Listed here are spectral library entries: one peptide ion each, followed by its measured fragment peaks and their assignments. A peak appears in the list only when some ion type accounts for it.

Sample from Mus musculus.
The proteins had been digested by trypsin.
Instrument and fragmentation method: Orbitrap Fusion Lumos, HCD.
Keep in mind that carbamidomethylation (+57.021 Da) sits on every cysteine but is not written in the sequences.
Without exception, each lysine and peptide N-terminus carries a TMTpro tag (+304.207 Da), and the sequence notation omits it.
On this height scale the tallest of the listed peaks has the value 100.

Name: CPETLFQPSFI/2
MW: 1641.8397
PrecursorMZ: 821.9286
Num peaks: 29
120.081 82 imm F
157.097 17 internal-PS-CO
167.082 28 internal-PS-H2O
185.092 31 internal-PS
207.113 19 internal-SF-CO
235.108 19 internal-SF
276.135 16 internal-FQ
279.171 41 y2+
305.215 6 tag ion
310.140 10 internal-PET-H2O
314.150 27 internal-PSF-H2O
328.151 5 internal-PET
332.161 16 internal-PSF
366.202 6 y3+
437.251 15 a1+
463.256 42 y4+
465.246 100 b1+
573.305 10 y5-H2O+
691.341 35 b3+
764.395 6 a4+
774.379 35 b4-H2O+
792.390 79 b4+
877.477 14 a5+
887.464 18 b5-H2O+
905.473 81 b5+
1024.548 14 a6+
1052.542 48 b6+
1152.610 7 a7+
1180.600 27 b7+
Match probability: 99%

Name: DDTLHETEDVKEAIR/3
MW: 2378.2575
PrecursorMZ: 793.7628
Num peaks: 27
110.071 61 imm H
175.119 82 y1+
305.214 21 tag ion
359.240 49 y3+
420.242 50 b1+
443.732 22 b5++
508.255 28 b6++
510.332 55 y6++
535.269 81 b2+
636.318 57 b3+
680.815 26 b9++
682.891 27 y9++
721.408 25 a4+
749.402 100 b4+
788.092 36 precursor-NH3+++
815.940 35 y11++
816.443 42 y11++ iso1
886.462 36 b5+
923.007 32 y13++
923.510 54 y13++ iso1
1015.505 26 b6+
1019.653 49 y6+
1134.683 22 y7+
1360.621 24 b9+
1364.772 46 y9+
1493.817 37 y10+
1630.876 26 y11+
Match probability: 99%

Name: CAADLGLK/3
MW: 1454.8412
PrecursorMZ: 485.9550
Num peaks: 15
187.071 4 internal-AD
258.109 3 internal-AAD
282.706 3 y2++
305.215 9 tag ion
451.321 96 y1+
465.246 24 b1+
508.290 3 a2+
536.283 30 b2+
564.405 21 y2+
607.321 15 b3+
621.427 36 y3+
722.348 100 b4+
835.431 5 b5+
874.439 3 b6-H2O+
892.454 22 b6+
Match probability: 99%